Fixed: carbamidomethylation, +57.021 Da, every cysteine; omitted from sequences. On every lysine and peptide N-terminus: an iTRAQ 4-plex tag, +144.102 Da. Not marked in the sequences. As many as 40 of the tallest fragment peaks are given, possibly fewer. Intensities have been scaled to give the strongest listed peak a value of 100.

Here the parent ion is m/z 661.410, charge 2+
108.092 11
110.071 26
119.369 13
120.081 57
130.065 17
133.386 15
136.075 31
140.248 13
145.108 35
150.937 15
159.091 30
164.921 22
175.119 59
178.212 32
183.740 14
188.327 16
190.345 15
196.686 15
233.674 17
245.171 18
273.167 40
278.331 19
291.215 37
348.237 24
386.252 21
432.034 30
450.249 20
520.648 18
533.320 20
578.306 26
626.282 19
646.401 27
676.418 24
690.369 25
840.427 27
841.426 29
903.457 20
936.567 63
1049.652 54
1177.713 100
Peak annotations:
120.081 → imm(F)
145.108 → tag ion
175.119 → y1
245.171 → a1
273.167 → b1
386.252 → b2
450.249 → y3
533.320 → b3
646.401 → b4
676.418 → y5
936.567 → y7
1049.652 → y8
Possible sequences: {"QIFILLFQR": 0.99}
Elemental formula: C62[13C]3H104N15[15N]O13 | Theoretical neutral mass: 1320.8040 Da | Bond coverage: 6 of 8 | Observed mass: 1320.805 Da

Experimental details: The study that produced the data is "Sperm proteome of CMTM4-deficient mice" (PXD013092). This sample is of Mus musculus origin. Sample details: material: sperm; itraq mix: Cmtm4 knockout and wild type. Proteins were cut into peptides with trypsin. These spectra were measured on Q Exactive.